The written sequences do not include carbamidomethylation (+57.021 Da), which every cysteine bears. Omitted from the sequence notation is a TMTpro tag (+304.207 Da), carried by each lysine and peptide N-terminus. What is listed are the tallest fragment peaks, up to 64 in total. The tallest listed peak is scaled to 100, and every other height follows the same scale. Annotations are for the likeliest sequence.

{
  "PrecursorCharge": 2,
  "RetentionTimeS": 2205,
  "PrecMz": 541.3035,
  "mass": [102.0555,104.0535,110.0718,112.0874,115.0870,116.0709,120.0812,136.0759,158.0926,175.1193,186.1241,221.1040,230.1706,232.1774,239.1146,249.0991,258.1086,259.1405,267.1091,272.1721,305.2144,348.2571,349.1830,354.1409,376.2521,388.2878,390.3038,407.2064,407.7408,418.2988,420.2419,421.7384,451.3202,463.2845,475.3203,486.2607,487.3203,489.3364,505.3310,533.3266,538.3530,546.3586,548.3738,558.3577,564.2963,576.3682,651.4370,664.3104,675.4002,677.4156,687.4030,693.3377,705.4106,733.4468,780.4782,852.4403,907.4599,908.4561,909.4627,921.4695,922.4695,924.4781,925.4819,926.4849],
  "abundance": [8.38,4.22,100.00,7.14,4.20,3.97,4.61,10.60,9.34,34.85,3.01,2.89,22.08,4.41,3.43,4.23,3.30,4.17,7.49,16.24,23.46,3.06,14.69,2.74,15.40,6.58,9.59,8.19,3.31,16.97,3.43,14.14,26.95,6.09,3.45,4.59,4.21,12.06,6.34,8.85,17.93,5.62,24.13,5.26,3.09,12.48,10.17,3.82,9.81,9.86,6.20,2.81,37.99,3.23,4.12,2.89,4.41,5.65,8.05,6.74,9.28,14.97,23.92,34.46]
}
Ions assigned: immonium E = 102.0555; immonium M = 104.0535; immonium R-NH3 = 112.0874; y1-NH3 = 158.0926; y1 = 175.1193; y2-NH3 = 259.1405; cleaved tag = 305.2144; a1 = 390.3038; y3 = 407.2064; b1 = 418.2988; b2 = 475.3203; b3 = 546.3586; y6 = 664.3104; b4 = 675.4002
What it could be:
1. LGAEMTR (90%)
Chemical formula: C39[13C]7H81N11[15N]2O14S; Error: +0.2 ppm; Explained intensity: 21%; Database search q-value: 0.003; Observed mass: 1080.592 Da
Probable second peptide in the scan: AISEHEISK, 3+, precursor 541.32. Ions: y1 = 451.3202; b2 = 489.3364; y2 = 538.3530; b3 = 576.3682; y3 = 651.4370; b4 = 705.4106; y4 = 780.4782

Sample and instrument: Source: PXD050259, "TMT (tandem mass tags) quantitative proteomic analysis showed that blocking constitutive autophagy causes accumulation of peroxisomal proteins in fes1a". Sample origin: Arabidopsis thaliana. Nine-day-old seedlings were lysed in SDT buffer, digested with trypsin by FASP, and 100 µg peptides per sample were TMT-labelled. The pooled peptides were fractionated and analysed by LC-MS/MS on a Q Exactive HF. Conditions of this sample: material: seedlings; medium: MS solid medium. Digestion enzyme: trypsin. Note that the data were acquired on Q Exactive HF with HCD fragmentation.